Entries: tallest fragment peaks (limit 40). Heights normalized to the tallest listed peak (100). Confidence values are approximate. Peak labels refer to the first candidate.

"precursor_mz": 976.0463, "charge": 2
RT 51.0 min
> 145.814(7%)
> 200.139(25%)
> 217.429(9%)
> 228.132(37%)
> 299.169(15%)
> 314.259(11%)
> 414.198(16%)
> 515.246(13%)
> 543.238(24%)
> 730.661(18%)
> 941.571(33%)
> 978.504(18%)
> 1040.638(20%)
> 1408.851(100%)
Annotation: 200.139 a2, 228.132 b2, 299.169 b3, 414.198 b4, 515.246 a5, 543.238 b5, 941.571 y9, 1040.638 y10, 1408.851 y14
Matches:
1. NLADEPSLAVAVNNLVALK, 90%
Elemental formula: C86H147N23O28
Theoretical neutral mass: 1950.0786 Da
Precursor mass error: -0.3 ppm
Share of listed intensity explained: 82%
Cleavages seen: 6 of 18
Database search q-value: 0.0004
Stretches of unproven order: N1-L2, P6-A9, A11-K19

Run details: The sample analysed here came from Arabidopsis thaliana. The digestion used trypsin.